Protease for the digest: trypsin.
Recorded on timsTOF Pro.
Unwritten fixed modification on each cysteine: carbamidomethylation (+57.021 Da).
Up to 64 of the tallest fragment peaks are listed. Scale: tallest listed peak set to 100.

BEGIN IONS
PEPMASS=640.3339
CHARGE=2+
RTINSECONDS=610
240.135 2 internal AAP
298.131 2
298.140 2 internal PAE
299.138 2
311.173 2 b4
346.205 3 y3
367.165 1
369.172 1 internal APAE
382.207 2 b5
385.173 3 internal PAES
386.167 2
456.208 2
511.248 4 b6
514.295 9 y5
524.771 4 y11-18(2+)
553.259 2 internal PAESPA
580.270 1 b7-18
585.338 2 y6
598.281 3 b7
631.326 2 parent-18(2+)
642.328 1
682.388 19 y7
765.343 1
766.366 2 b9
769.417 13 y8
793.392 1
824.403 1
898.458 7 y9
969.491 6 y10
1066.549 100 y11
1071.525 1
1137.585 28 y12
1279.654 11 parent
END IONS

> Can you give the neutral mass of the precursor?
Taking the proton mass 1.00728 off the m/z and then multiplying by 2 gives 1278.653 Da.

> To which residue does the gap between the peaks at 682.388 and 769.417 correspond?
Here the gap is 87.029, a match for serine (S) with its residue mass of 87.032.

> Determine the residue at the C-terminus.
Lysine, symbol K.

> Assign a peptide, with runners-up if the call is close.
AAAPAESPAPAAQK
Confidence: 99%

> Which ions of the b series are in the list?
b4, b5, b6, b7 and b9.